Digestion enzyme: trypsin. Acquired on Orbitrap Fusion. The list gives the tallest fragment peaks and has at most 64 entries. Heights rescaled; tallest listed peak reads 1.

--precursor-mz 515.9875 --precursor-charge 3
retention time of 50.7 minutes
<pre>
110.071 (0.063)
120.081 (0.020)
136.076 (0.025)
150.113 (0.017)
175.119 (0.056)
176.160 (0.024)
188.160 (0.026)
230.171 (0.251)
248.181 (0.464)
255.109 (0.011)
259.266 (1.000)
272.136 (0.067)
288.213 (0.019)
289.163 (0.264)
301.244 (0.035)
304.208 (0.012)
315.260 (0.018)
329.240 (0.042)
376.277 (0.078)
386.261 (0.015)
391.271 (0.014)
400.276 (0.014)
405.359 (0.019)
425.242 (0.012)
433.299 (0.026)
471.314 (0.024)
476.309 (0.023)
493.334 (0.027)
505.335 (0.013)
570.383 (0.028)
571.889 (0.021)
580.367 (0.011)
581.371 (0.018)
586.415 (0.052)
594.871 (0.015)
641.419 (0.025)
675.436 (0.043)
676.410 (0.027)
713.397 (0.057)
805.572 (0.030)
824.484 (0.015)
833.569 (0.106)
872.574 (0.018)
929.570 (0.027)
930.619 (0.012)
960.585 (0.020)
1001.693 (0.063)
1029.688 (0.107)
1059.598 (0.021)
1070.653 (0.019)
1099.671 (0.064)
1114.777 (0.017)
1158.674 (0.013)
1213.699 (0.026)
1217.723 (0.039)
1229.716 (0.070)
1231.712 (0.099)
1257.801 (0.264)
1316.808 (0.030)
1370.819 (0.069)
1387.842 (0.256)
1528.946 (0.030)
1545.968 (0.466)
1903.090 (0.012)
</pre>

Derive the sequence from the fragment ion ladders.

For the precursor at m/z 515.9875 in charge state 3+, the neutral mass is 1544.941 Da.

y ions: C-terminus first, starting mass water plus a proton (19.018):
y1 175.119: +156.101 = R
y2 289.163: +114.044 = N
y ion 713.397: +424.234 = a stretch of undetermined residues
y ion 1070.653: +357.256 = K(+229.16)
y ion 1217.723: +147.070 = F
Beyond the last y ion, up to the whole peptide (MH+): 328.22 = V with the terminal +229.16

We read the b series from the N-terminus, starting from a proton (1.007):
b1 329.240: +328.233 = V with the terminal +229.16
b2 476.309: +147.069 = F
b3 833.569: +357.260 = K(+229.16)
b4 930.619: +97.050 = P
b5 1029.688: +99.069 = V
b7 1257.801: +228.113 = possibly D + L/I, or E + V, or M + P
Step from the final b ion to the whole peptide (MH+ - H2O): 270.14 = possibly N + R

So far the sequence reads [TMT6plex]-VFK[TMT6plex]PV(228.113 Da)NR, with masses in place of the unread parts.

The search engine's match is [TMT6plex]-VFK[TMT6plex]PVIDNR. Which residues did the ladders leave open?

228.113 = ID (calculated 228.111)
Whole peptide: calculated 1544.944 Da, measured 1544.941.

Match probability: 99%
Annotation: 175.119 = y1, 289.163 = y2, 713.397 = y6, 1070.653 = y7, 1217.723 = y8, 329.240 = b1, 476.309 = b2, 833.569 = b3, 930.619 = b4, 1029.688 = b5, 571.889 = b6^2, 1257.801 = b7, 272.136 = y2-NH3, 301.244 = a1, 805.572 = a3, 1001.693 = a5, 425.242 = internal PVID, 120.081 = Imm-F, 230.171 = intact tag